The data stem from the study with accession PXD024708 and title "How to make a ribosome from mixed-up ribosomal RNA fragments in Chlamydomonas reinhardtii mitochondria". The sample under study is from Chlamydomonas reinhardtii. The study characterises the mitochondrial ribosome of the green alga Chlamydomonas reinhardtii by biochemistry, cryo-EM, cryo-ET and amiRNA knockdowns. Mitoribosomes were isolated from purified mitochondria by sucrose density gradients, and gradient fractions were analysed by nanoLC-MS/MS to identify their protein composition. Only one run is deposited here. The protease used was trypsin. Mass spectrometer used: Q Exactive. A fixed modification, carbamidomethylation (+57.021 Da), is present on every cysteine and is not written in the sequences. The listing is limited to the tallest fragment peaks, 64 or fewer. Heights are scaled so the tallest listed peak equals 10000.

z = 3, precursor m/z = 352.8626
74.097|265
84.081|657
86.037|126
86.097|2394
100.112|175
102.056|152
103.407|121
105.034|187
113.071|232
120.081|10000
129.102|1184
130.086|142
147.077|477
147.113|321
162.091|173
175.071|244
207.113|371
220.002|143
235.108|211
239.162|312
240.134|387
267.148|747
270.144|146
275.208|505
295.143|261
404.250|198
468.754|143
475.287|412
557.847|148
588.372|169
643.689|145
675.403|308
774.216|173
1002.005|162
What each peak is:
84.08,imm. K-NH3
86.10,imm. L/I
102.06,imm. E
120.08,imm. F
129.10,y(1)-H2O
130.09,y(1)-NH3
147.08,SS-CO internal
147.11,y(1)
175.07,SS internal
207.11,FS-CO internal
235.11,FS internal
267.15,a(2)
275.21,y(2)
295.14,b(2)
404.25,y(3)
475.29,y(4)
588.37,y(5)
675.40,y(6)
Best candidate: FFSSLAEKK (confidence 99%)
Modifications: none | Elemental formula: C50H77N11O14 | Calculated monoisotopic mass: 1055.5651 Da | Cleavages seen: 7 of 8 | Protein's organism: Chlamydomonas reinhardtii